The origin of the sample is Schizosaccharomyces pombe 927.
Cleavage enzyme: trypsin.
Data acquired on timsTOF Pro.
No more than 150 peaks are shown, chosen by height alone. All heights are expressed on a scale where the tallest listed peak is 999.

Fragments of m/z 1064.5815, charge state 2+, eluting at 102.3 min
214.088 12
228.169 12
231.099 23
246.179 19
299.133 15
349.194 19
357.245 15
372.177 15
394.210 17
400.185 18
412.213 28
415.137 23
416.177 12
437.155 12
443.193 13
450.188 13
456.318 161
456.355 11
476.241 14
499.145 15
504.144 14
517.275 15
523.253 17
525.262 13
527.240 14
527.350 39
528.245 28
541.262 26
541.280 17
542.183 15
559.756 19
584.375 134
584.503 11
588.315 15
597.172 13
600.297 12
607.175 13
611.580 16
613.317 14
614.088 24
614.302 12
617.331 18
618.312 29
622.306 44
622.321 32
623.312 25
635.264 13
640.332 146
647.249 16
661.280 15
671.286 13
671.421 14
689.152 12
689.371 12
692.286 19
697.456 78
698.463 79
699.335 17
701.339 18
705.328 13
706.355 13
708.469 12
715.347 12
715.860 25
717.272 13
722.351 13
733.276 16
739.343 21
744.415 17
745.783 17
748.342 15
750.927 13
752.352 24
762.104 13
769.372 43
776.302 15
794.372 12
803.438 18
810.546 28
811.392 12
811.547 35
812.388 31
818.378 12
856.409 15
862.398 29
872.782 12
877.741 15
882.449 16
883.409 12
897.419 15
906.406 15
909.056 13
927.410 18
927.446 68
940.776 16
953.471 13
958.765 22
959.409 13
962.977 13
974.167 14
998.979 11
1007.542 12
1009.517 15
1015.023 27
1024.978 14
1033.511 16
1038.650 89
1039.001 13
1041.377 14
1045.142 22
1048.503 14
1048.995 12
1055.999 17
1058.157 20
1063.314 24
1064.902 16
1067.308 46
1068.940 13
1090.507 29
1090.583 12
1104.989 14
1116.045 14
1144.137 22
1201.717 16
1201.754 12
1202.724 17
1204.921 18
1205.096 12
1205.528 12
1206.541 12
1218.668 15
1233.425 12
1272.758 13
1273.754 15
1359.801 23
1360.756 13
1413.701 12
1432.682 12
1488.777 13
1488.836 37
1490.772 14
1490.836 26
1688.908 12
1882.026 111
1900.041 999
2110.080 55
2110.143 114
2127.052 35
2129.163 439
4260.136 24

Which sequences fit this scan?
VEPNSIESAYDLLLGAPIVK (confidence 0.99)

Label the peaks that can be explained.
1900.04 [y18]; 456.32 [y4]; 640.33 [b6]; 584.38 [y6]; 1882.03 [y18-H2O]; 1038.65 [y10]; 697.46 [y7]; 927.45 [b9]; 769.37 [b7]; 527.35 [y5]; 1488.84 [y14]; 622.32 [b6-H2O]; 1090.51 [b10]; 810.55 [y8]; 541.26 [int PNSIE]; 752.35 [b7-NH3]; 1359.80 [y13]; 246.18 [y2]; 1202.72 [y11 isotope]; 1201.72 [y11]; 856.41 [b8]; 1273.75 [y12 isotope]; 299.13 [int PNS]; 527.24 [b5]; 1272.76 [y12]; 1413.70 [b13-H2O]; 228.17 [y2-H2O]; 1205.53 [b11]; 1206.54 [b11 isotope]